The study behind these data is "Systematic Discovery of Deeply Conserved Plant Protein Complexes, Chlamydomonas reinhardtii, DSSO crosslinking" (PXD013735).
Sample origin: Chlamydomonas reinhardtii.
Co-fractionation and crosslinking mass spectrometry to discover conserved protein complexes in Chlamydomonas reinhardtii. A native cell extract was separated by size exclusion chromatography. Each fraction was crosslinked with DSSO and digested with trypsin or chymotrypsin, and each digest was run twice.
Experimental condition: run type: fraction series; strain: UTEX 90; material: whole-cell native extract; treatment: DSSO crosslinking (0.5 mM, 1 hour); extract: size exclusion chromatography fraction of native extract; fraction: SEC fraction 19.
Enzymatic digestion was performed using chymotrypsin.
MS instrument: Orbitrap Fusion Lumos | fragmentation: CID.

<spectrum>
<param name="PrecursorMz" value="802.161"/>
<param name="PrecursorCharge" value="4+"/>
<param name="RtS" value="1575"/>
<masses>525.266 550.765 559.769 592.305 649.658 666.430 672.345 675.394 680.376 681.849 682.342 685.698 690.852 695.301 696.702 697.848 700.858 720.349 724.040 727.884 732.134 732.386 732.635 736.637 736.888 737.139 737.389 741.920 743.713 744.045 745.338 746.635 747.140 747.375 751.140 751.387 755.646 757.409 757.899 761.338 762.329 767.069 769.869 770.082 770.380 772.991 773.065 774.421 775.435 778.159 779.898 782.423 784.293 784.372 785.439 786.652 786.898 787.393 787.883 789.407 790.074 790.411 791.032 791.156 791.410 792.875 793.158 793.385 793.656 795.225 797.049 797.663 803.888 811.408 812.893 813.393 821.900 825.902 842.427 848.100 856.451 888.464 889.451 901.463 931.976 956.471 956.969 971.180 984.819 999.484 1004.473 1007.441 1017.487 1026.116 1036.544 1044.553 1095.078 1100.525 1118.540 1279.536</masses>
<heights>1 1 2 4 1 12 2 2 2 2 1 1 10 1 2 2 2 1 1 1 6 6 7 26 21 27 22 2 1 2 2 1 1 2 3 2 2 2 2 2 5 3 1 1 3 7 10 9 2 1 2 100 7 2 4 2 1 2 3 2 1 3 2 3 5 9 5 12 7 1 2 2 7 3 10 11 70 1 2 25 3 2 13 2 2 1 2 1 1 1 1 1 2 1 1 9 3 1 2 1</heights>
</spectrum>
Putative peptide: FDNRNNKQTPKSPDFRKKDDRTQALW
Confidence: 0.90
Next best: n/a
Intensity explained: 60%
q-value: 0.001
Order not shown by the fragments: F1-D2, N3-N6, K7-Q8, P10-K11, P13-D14, F15-K18, R21-W26
Annotation:
774.421  y6
889.451  y7
1004.473  y8
782.423  y12++
888.464  y14++
931.976  y15++
1044.553  y17++
696.702  y17+++
1095.078  y18++
736.637  y24++++
761.338  b6
1017.487  b8
1118.540  b9
559.769  b9++
672.345  b11++
821.900  b14++
773.065  b19+++
811.408  b20+++
999.484  b8-H2O
1100.525  b9-H2O
550.765  b9-H2O++
812.893  b14-H2O++
813.393  b14-NH3++
797.663  parent-H2O++++
525.266  int PKSPD
736.888  y24++++ isotope
737.139  y24++++ 2nd isotope
737.389  y24++++ 3rd isotope